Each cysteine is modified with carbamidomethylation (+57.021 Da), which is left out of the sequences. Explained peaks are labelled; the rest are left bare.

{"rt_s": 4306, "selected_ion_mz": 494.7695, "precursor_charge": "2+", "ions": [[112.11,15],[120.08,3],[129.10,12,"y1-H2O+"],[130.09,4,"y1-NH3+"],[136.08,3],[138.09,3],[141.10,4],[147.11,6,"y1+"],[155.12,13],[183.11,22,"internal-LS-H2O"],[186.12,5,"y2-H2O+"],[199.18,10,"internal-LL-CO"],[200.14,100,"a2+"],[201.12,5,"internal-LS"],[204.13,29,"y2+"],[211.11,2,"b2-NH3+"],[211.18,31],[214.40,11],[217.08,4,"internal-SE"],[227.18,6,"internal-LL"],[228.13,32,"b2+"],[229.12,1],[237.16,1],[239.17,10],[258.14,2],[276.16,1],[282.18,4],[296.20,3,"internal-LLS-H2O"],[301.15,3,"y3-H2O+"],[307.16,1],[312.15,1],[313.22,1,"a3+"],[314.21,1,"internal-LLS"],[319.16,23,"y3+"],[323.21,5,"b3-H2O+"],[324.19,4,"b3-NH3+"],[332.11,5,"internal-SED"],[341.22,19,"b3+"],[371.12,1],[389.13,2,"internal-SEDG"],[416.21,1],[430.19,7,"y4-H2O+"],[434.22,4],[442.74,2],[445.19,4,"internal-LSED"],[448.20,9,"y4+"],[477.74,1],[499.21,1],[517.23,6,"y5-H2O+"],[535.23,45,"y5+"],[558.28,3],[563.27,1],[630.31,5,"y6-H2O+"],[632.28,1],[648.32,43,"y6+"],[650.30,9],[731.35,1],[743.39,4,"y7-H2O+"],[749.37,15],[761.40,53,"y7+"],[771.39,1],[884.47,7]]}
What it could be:
  NLLLSEDGK	0.99
Mods: none
Chemical formula: C42H73N11O16
Precursor mass error: +0.8 ppm
Matched intensity: 76%
Cleavages seen: 7 of 8
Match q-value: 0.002
Stretches of unproven order: N1-L2

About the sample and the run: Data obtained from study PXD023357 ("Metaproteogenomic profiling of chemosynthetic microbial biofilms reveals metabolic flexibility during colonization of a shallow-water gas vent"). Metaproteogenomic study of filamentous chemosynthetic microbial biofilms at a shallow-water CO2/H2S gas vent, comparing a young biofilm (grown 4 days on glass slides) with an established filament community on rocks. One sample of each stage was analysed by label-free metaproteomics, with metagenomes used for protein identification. The sample: organism: microbial mat metagenome (Epsilon- and Gammaproteobacteria); material: filamentous microbial biofilm; setting: shallow-water marine gas vent, about 3 m depth; extract: total protein, Laemmli buffer and urea, in-gel trypsin digest; method: label-free nanoLC-MS/MS, C18, Q Exactive HF, data-dependent acquisition. Cleaved with trypsin.